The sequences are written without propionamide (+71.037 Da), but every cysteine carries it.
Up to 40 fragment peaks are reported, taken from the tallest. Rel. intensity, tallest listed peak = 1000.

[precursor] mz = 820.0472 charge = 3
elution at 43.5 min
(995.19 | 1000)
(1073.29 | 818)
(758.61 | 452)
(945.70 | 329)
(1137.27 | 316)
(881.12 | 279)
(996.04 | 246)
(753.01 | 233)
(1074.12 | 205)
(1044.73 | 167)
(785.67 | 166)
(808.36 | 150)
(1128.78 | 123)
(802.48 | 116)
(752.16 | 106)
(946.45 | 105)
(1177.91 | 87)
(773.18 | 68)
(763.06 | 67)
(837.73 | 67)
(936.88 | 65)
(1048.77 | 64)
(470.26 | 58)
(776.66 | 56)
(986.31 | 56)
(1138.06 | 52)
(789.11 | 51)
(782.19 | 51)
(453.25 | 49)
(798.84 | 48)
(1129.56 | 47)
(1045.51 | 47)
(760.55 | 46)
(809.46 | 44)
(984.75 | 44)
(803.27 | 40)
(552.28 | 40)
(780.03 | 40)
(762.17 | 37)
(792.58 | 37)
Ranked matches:
1. ARGPNNPGGISFGFM(+15.99)SDM(+15.99)VQTSR (confidence 60%)
Precursor neutral mass: 2457.120 Da
Peak annotations: 470.26 = y8++; 760.55 = b15++; 763.06 = y13++; 984.75 = b19++; 1048.77 = b20++

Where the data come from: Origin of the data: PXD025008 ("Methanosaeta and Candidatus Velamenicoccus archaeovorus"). The sample: run type: fraction series; organism: Methanosaeta and Candidatus Velamenicoccus archaeovorus (enrichment culture); material: cells; medium: methanogenic medium with limonene as carbon source; fraction: gel slice 02. The enzyme used for digestion was trypsin. MS2 spectra: CID, acquired on LTQ Orbitrap Velos. The fragment scans are low resolution (about ±0.5 m/z).